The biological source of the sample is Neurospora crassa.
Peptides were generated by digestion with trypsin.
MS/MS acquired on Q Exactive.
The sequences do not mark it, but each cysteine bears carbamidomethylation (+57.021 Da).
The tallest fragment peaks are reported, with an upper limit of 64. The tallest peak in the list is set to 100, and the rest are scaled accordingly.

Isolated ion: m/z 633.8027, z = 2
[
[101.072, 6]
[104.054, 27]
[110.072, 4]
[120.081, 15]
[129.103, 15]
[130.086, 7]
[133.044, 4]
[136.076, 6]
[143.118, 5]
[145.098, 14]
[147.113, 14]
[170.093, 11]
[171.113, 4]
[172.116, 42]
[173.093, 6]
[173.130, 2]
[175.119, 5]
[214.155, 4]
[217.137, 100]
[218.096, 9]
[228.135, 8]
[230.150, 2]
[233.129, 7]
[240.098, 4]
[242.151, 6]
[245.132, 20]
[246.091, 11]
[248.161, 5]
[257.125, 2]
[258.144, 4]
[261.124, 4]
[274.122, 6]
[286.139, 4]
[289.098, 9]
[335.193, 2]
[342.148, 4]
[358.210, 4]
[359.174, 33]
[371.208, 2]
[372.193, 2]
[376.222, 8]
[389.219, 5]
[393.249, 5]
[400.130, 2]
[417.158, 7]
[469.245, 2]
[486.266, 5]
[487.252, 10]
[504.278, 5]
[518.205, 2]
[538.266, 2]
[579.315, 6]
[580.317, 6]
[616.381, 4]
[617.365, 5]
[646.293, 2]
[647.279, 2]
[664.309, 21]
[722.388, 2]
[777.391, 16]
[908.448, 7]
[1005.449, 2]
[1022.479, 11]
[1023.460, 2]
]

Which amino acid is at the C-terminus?
That is lysine (K).

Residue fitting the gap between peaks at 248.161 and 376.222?
A gap of 128.061 fits glutamine (Q), residue mass 128.059.

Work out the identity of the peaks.
y1 +K	147.11
y2 +T	248.16
y3 +Q	376.22
y4 +Q	504.28
y5 +C	664.31
y6 +L	777.39
y8 +NM	1022.48
b2 +MI	245.13
b3 +N	359.17
y1-18	129.10
y1-17	130.09
y2-18	230.15
y3-18	358.21
y4-18	486.27
y4-17	487.25
y5-18	646.29
y5-17	647.28
y8-17	1005.45
b3-17	342.15
a2	217.14
int(NM-28)	218.10
int(IN)	228.14
int(NM)	246.09
int(QQ)	257.13
int(LC)	274.12
int(CQ)	289.10
int(CQQ)	417.16
int(CQQT)	518.21
Q immonium	101.07
M immonium	104.05
C(cam) immonium	133.04

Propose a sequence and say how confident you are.
MINMLCQQTK
Conf.: confident, 99%

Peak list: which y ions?
y1, y2, y3, y4, y5, y6 and y8.